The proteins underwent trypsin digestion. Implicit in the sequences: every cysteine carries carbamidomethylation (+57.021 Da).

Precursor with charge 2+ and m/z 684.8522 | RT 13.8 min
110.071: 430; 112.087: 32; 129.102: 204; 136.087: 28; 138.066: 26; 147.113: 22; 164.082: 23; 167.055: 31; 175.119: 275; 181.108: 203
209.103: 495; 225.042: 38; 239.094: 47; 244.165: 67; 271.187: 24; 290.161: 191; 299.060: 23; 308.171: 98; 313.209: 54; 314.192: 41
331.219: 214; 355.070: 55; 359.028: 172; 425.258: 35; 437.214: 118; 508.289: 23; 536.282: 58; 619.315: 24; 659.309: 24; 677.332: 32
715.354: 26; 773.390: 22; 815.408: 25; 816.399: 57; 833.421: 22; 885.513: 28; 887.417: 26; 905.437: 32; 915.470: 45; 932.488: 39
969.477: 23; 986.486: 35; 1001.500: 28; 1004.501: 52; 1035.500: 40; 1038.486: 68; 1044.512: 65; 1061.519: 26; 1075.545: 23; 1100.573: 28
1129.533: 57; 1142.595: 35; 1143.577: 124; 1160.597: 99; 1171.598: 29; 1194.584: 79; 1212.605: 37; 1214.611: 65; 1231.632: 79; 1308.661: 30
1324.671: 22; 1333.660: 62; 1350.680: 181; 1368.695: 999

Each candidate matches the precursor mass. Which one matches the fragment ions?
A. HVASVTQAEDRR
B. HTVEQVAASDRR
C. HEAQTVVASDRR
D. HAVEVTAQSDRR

The answer is D. The counts of b and y ions that match are 7 for A, 5 for B, 5 for C and 12 for D.

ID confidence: 0.99
Identified fragments: H immonium 110.071, R-NH3 immonium 112.087, y1 175.119, a2 181.108, b2 209.103, b3-H2O 290.161, b3 308.171, y2-H2O 313.209, y2-NH3 314.192, y2 331.219, b4 437.214, a5 508.289, b5 536.282, b6-H2O 619.315, y7-H2O 815.408, y7-NH3 816.399, y7 833.421, b9-H2O 905.437, y8-NH3 915.470, y8 932.488, b10 1038.486, y9-NH3 1044.512, y10-H2O 1142.595, y10-NH3 1143.577, y10 1160.597, b11 1194.584, y11-NH3 1214.611, y11 1231.632, parent 1368.695